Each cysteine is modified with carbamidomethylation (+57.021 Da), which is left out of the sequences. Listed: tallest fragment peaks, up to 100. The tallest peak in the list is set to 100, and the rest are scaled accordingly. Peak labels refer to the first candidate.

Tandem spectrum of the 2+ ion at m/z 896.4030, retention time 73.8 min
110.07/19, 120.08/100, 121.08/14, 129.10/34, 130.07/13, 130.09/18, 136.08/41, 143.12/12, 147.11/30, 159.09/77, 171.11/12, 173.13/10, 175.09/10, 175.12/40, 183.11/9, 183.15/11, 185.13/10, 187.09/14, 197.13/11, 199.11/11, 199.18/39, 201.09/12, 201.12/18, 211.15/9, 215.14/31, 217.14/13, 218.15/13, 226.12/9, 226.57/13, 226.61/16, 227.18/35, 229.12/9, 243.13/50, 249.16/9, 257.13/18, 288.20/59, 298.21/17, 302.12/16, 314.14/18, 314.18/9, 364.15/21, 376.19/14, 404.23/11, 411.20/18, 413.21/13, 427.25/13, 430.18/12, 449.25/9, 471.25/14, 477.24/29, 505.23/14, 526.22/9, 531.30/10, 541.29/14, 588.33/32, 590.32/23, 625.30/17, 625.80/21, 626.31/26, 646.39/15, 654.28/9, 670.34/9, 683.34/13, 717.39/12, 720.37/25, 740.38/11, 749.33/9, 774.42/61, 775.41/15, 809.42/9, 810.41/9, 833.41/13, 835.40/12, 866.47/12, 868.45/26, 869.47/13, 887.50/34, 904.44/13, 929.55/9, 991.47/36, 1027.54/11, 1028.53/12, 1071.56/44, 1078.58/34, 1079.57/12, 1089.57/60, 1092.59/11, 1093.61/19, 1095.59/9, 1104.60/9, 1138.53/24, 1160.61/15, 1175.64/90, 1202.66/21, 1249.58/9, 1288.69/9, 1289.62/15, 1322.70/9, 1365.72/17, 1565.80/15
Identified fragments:
- imm. H, 110.07
- imm. F, 120.08
- y1-H2O, 129.10
- y1-NH3, 130.09
- imm. Y, 136.08
- y1, 147.11
- imm. W, 159.09
- a2, 197.13
- y2-NH3, 201.12
- y2, 218.15
- internal-AYE, 364.15
- y3, 404.23
- b3, 411.20
- internal-WDQ, 430.18
- y4, 541.29
- b5, 654.28
- y5, 670.34
- y7, 904.44
- y8, 991.47
- y9, 1138.53
- y10-NH3, 1249.58
Call: [Gln->pyro-Glu]-QLWDQFSAYEHWAK (90%)
Elemental formula: C86H110N20O23 | Monoisotopic mass: 1790.8053 Da | Error: -7.7 ppm | Matched intensity: 26% | Backbone bonds with an ion: 9 of 13 | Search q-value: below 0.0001 | From protein: L-galactono-1,4-lactone dehydrogenase, mitochondrial (GLDH, Q9SU56) | Neutral mass: 1790.791 Da

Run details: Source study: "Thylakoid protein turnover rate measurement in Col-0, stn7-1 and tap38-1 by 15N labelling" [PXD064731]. The specimen is from Arabidopsis thaliana. Experimental condition: strain: Col-0; genotype: wild type; treatment: 15N metabolic labelling. The peptides come from proteins digested with trypsin. The measurements used Orbitrap Exploris 240 as the mass spectrometer and HCD for fragmentation.